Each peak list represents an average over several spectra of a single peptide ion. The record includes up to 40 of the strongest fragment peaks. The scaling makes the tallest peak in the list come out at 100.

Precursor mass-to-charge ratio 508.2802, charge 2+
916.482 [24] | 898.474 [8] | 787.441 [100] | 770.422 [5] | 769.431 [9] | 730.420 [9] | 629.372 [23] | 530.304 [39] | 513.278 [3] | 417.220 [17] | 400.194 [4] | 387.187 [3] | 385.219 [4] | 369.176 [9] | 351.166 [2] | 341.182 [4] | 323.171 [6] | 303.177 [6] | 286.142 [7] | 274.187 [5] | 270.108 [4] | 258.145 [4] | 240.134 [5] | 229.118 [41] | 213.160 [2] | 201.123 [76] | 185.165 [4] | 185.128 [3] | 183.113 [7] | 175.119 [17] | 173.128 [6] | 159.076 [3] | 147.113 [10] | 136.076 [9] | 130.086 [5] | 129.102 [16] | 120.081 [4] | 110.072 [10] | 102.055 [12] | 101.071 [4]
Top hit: VEGTVLNQR
Assignment confidence: 0.99
Formula: C42H74N14O15 | From protein: Stationary phase-inducible protein CsiE (csiE, P54901)
Annotation:
101.071 Imm-Q
102.055 Imm-E
159.076 int(GT)
175.119 y1
185.165 int(VL-CO)
201.123 a2
213.160 int(VL)
229.118 b2
258.145 a3
286.142 b3
303.177 y2
369.176 b4-H2O
385.219 y7-H2O++
387.187 b4
400.194 y3-NH3
417.220 y3
513.278 y4-NH3
530.304 y4
629.372 y5
730.420 y6
769.431 y7-H2O
770.422 y7-NH3
787.441 y7
898.474 y8-H2O
916.482 y8

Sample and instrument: Sample species: Escherichia coli. Fragmentation by HCD.